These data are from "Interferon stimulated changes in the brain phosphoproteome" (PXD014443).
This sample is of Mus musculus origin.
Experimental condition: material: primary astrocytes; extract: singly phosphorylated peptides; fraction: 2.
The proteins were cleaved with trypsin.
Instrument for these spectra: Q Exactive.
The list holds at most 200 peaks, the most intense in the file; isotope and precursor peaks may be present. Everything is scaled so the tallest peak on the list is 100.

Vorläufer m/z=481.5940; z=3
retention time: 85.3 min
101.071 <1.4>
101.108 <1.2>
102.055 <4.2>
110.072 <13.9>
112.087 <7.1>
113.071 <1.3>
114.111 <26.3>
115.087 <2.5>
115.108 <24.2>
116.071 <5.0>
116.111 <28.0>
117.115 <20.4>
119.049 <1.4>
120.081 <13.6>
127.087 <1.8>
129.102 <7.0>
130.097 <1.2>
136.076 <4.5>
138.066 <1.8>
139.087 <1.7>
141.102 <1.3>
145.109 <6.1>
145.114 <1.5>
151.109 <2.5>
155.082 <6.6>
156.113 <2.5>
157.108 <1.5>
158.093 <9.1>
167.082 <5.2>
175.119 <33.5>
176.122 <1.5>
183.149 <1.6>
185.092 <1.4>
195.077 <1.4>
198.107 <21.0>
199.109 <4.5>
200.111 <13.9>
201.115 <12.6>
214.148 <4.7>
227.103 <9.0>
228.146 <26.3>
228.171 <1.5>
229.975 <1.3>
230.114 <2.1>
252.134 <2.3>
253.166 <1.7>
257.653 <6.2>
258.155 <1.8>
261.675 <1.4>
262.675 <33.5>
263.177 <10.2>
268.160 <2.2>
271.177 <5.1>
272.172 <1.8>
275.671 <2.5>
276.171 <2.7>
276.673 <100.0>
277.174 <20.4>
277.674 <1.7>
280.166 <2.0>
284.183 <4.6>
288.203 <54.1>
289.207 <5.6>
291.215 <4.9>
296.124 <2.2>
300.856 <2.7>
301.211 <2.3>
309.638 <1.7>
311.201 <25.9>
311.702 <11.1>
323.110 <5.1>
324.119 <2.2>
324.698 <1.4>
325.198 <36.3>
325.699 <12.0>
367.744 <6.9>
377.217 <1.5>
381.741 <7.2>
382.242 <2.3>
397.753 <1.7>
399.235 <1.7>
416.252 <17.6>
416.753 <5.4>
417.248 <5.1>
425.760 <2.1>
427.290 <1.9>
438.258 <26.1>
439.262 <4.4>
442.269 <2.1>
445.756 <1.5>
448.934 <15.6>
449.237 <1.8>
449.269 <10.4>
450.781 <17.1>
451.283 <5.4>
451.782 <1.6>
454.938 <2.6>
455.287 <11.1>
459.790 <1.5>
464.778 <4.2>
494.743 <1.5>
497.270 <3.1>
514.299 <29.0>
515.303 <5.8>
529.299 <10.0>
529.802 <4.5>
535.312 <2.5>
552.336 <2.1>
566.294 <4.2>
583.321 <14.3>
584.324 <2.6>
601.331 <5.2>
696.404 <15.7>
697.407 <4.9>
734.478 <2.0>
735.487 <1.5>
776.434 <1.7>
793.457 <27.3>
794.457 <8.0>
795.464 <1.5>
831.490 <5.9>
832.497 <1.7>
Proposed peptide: (+144.10)-RPGPPLS(+79.97)PEIR [0.99]
Modified residues: an iTRAQ 4-plex tag on the N-terminus and phosphorylation on S7
Formula: C58[13C]3H104N18[15N]O19P
Precursor error: +2.6 ppm
Intensity explained: 70%
Measured neutral mass: 1441.760 Da
Peaks accounted for: 102.055 imm. E; 112.087 imm. R-NH3; 114.111 tag reporter; 115.108 tag reporter; 116.111 tag reporter; 117.115 tag reporter; 127.087 int PG-CO; 145.109 cleaved tag; 151.109 b1²⁺; 155.082 int PG; 157.108 y1-H2O; 158.093 y1-NH3; 175.119 y1; 176.122 y1 iso1; 199.109 int PE-CO; 227.103 int PE; 228.146 b3²⁺; 252.134 int PGP; 257.653 y4²⁺; 258.155 y4²⁺ iso1; 268.160 b4-NH3²⁺; 271.177 y2-NH3; 276.673 b4²⁺; 277.174 b4²⁺ iso1; 277.674 b4²⁺ iso2; 288.203 y2; 289.207 y2 iso1; 301.211 b1; 325.198 b5²⁺; 325.699 b5²⁺ iso1; 381.741 b6²⁺; 382.242 b6²⁺ iso1; 399.235 y3-H2O; 416.252 b7-H3PO4²⁺; 416.753 b7-H3PO4²⁺ iso1; 417.248 y3; 427.290 a3; 438.258 b3-NH3; 439.262 b3-NH3 iso1; 445.756 y8-H3PO4²⁺; 448.934 p-H3PO4³⁺; 449.269 p-H3PO4³⁺ iso1; 455.287 b3; 464.778 b8-H3PO4²⁺; 494.743 y8²⁺; 497.270 y4-NH3; 514.299 y4; 515.303 y4 iso1; 529.299 b9-H3PO4²⁺; 529.802 b9-H3PO4²⁺ iso1; 535.312 b4-NH3; 552.336 b4; 583.321 y5-H3PO4; 584.324 y5-H3PO4 iso1; 696.404 y6-H3PO4; 697.407 y6-H3PO4 iso1; 793.457 y7-H3PO4; 794.457 y7-H3PO4 iso1; 795.464 y7-H3PO4 iso2; 831.490 b7-H3PO4; 832.497 b7-H3PO4 iso1